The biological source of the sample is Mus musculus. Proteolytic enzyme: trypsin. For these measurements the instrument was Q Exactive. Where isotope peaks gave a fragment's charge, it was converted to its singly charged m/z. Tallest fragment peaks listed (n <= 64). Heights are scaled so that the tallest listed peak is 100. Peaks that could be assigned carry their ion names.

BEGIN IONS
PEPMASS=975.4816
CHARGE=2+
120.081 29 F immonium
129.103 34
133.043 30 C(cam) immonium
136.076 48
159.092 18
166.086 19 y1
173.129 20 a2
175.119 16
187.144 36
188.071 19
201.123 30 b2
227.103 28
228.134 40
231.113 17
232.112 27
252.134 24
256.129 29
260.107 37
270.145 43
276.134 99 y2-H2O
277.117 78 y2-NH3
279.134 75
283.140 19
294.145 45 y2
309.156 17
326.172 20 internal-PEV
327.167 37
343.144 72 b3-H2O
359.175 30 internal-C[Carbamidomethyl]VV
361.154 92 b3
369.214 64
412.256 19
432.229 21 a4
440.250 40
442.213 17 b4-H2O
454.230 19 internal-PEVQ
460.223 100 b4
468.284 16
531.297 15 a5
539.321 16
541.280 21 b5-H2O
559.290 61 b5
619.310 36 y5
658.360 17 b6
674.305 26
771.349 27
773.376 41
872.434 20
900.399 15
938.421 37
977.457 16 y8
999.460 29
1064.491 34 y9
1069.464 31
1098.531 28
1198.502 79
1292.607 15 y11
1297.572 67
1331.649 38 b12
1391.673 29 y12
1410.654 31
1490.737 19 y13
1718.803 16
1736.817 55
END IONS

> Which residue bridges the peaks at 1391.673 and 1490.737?
With a residue mass of 99.068, valine (V) matches the gap of 99.064.

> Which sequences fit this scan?
VTC[Carbamidomethyl]VVVDISKDDPEVQF
Certainty: 99%

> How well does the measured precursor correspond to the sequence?
Referenced to the computed m/z of 975.4799, the error is +1.8 ppm.